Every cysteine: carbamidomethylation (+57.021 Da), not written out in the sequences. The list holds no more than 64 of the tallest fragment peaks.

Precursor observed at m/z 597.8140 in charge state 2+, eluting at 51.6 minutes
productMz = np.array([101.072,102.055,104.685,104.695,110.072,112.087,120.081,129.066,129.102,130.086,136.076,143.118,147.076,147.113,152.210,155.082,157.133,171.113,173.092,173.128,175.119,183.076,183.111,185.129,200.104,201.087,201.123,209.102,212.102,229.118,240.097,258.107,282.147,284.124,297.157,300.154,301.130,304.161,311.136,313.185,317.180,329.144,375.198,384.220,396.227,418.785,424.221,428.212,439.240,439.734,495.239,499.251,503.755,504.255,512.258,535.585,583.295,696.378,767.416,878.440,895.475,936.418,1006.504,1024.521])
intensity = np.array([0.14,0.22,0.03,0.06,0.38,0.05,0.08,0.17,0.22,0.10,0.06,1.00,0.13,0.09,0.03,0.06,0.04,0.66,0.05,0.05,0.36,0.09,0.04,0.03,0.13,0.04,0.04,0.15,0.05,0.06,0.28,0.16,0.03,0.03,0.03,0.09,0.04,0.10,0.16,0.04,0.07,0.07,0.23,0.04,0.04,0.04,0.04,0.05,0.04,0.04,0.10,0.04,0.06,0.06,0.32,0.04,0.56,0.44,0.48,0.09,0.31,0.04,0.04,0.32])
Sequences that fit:
* AVEQALAHAER [99%]
Molecular formula: C50H83N17O17; Calculated mass: 1193.6153 Da; Precursor error: -1.5 ppm; Intensity explained: 81%; Bonds covered: 9 of 10; Organism: Bordetella bronchiseptica; Residues whose order the peaks leave open: A1-V2
Labelled peaks:
175.12 → y1
304.16 → y2
375.20 → y3
512.26 → y4
583.30 → y5
696.38 → y6
767.42 → y7
895.48 → y8
1024.52 → y9
171.11 → b2
300.15 → b3
428.21 → b4
499.25 → b5
878.44 → y8-NH3
439.24 → y8-H2O++
1006.50 → y9-H2O
503.76 → y9-H2O++
282.15 → b3-H2O
143.12 → a2
157.13 → internal AL-CO
173.09 → internal AE-CO
183.08 → internal AE-H2O
185.13 → internal AL
200.10 → internal QA
201.09 → internal AE
201.12 → internal VE-CO
209.10 → internal AH
229.12 → internal VE
240.10 → internal EQ-H2O
258.11 → internal EQ
311.14 → internal EQA-H2O
313.19 → internal QAL
329.14 → internal EQA
101.07 → imm. Q
102.06 → imm. E
110.07 → imm. H
112.09 → imm. R-NH3
504.26 → y9-H2O++ isotope

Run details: Sample organism: Bordetella bronchiseptica. Sample details: material: cells; medium: Stainer-Scholte medium. enzyme=trypsin. Source instrument: Q Exactive.